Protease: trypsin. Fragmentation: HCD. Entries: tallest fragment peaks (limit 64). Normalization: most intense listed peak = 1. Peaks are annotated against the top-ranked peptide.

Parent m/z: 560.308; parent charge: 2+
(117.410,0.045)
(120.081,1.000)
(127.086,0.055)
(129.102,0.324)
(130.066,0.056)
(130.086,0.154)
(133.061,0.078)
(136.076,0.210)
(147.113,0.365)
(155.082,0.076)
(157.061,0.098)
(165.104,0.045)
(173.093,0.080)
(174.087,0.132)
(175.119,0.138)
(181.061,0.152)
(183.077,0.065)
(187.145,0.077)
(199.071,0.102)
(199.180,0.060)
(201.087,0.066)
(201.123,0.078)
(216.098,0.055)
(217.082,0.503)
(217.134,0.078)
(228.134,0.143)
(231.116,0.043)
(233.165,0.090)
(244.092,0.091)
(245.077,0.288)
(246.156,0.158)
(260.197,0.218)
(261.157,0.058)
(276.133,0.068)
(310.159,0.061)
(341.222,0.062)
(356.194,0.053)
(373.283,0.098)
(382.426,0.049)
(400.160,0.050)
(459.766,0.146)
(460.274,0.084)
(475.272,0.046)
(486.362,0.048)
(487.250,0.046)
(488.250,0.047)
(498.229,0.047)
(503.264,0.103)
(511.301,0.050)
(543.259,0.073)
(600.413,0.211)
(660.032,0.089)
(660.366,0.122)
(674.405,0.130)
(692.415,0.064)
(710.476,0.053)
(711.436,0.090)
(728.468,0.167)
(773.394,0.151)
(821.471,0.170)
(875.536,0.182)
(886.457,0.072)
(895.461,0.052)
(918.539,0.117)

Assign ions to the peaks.
120.081 immonium F
129.102 y1-H2O
130.086 y1-NH3
147.113 y1
217.082 a2
228.134 internal-NL
245.077 b2
260.197 y2
276.133 internal-FQ
341.222 internal-NLI
356.194 internal-QNL
373.283 y3
486.362 y4
503.264 internal-FQNL
600.413 y5
711.436 y6-NH3
728.468 y6
875.536 y7

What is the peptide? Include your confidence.
DEFQNLILK, near certain, 99%